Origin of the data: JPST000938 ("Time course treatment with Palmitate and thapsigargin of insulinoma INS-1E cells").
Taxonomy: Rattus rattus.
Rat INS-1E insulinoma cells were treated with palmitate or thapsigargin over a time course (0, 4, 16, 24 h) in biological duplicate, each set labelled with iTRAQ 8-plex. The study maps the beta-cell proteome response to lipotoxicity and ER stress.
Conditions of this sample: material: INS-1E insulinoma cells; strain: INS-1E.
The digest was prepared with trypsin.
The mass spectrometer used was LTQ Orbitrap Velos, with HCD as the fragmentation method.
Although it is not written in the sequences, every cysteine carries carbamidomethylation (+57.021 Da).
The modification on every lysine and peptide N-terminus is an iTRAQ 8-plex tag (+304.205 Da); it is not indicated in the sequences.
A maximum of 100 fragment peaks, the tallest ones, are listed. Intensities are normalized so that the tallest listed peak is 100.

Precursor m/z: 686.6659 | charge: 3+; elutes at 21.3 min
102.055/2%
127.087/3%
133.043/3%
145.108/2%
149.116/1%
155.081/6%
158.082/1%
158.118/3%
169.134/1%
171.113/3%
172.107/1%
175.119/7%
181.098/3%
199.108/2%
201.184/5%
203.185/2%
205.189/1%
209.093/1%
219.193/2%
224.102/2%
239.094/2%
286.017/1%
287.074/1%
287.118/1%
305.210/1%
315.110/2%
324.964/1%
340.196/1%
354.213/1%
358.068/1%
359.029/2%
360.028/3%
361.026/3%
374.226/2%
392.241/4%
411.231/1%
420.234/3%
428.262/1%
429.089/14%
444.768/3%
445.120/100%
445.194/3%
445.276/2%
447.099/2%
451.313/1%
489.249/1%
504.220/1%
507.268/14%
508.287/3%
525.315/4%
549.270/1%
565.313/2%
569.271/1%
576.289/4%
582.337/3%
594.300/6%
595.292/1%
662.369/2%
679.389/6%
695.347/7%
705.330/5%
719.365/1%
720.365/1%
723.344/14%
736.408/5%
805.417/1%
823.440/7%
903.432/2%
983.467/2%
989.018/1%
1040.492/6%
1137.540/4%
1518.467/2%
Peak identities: 175.119 y1, 428.262 y4, 525.315 y5, 582.337 y6, 679.389 y7, 340.196 y7^2+, 736.408 y8, 823.440 y9, 983.467 y10, 1040.492 y11, 1137.540 y12, 569.271 y12^2+, 392.241 b1, 507.268 b2, 594.300 b3, 723.344 b4, 354.213 y3-NH3, 411.231 y4-NH3, 508.287 y5-NH3, 565.313 y6-NH3, 662.369 y7-NH3, 805.417 y9-H2O, 576.289 b3-H2O, 705.330 b4-H2O, 903.432 b6-H2O, 695.347 a4, 315.110 internal PGC, 102.055 imm. E, 133.043 imm. C(cam), 305.210 intact tag
Hits:
#1 SDSEPTPGCSGPGPGPVR, very high, 99%
Modified residues: only the fixed ones; Precursor error: -1.6 ppm; Intensity explained: 39%; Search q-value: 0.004; Protein: tRNA-splicing endonuclease subunit SEN15 (Tsen15, A6ICT4)